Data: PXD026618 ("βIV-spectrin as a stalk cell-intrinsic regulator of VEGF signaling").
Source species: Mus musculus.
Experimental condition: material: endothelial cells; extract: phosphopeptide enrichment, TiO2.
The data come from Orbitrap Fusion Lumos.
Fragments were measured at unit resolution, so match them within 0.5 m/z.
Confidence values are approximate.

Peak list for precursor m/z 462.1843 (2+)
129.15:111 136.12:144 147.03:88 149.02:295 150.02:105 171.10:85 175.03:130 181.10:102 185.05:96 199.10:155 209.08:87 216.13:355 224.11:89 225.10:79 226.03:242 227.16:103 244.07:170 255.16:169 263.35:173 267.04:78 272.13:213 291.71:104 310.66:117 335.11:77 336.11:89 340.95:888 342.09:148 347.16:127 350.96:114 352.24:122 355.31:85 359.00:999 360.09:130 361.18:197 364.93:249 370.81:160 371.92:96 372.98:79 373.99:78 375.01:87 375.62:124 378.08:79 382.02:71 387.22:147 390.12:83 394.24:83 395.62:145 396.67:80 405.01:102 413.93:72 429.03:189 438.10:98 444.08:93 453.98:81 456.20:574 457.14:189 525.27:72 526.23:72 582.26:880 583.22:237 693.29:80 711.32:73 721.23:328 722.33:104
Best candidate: NEGS(ph)PSPR, 99%
Mods: phosphorylation on S4 | Chemical formula: C33H55N12O17P | Calculated monoisotopic mass: 922.3546 Da | Precursor mass error: -0.6 ppm | Cleavages seen: 5 of 7 | Protein's organism: Mus musculus | Neutral mass: 922.354 Da | Residues the ladder does not order: N1-E2, G3-S4
Fragment annotation: [(175.03, "y1"), (216.13, "a2"), (226.03, "b2-H2O"), (244.07, "b2"), (272.13, "y2"), (340.95, "y6 2+"), (359.00, "y3"), (360.09, "y3 iso1"), (456.20, "y4"), (457.14, "y4 iso1"), (525.27, "y5-H3PO4"), (582.26, "y6-H3PO4"), (583.22, "y6-H3PO4 iso1"), (711.32, "y7-H3PO4")]